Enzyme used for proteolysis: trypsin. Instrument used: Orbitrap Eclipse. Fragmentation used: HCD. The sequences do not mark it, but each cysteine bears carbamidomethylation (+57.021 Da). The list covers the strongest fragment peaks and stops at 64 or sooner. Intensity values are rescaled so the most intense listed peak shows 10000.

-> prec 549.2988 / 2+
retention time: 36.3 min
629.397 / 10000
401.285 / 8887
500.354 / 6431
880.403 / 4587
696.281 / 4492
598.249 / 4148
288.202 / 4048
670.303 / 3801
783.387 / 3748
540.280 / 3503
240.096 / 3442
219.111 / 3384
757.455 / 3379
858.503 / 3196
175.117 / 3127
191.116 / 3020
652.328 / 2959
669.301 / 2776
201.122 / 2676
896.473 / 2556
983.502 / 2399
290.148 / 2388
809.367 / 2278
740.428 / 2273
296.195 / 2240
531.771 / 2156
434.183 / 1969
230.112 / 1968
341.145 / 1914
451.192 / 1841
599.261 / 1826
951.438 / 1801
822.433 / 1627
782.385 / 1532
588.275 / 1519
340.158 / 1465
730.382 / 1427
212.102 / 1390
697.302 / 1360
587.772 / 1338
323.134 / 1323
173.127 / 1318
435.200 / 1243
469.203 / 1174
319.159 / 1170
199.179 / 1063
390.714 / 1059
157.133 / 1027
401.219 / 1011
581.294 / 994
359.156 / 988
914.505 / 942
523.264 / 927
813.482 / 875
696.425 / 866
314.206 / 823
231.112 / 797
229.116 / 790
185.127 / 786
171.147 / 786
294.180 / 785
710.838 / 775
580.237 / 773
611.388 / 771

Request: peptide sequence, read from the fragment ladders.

The 2+ precursor ion, m/z 549.2988, has neutral mass 1096.583 Da.

y ladder, read from the C-terminal end, beginning with water plus a proton (19.018):
y1 175.117: +156.099 = R
y2 288.202: +113.085 = L/I
y3 401.285: +113.083 = L/I
y4 500.354: +99.069 = V
y5 629.397: +129.043 = E
y6 757.455: +128.058 = Q
y7 858.503: +101.048 = T
Whole peptide (MH+) minus the last y ion: 239.09 = an unread stretch

b-ion series, N-terminus onward, starting at 1.007 (a proton):
b(n) 240.096: +239.089 = an unread stretch
b(n) 341.145: +101.049 = T
b(n) 469.203: +128.058 = Q
b(n) 598.249: +129.046 = E

Together the steps give {239.089}TQEVLLR, with each open stretch written as its mass. L = Leu or Ile.

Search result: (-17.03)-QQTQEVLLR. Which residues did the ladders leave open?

Gap 239.089 -> (-17.03)-QQ (239.091)
Whole peptide: calculated 1096.588 Da, measured 1096.583.

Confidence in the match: 0.99
Peaks accounted for: y5 (629.397), y3 (401.285), y4 (500.354), b5 (598.249), y2 (288.202), b2 (240.096), y6 (757.455), y7 (858.503), y1 (175.117), y6-17 (740.428), int(QT) (230.112), b3 (341.145), b4-18 (451.192), a2 (212.102), b3-18 (323.134), b4 (469.203), int(TQE) (359.156), int(EV) (229.116), b5-18 (580.237), y5-18 (611.388)
Likely co-fragmented peptide: LSLLAYCQK [z=2] - b2 (201.122), b3 (314.206), y3 (435.200), y5 (669.301), y6 (782.385)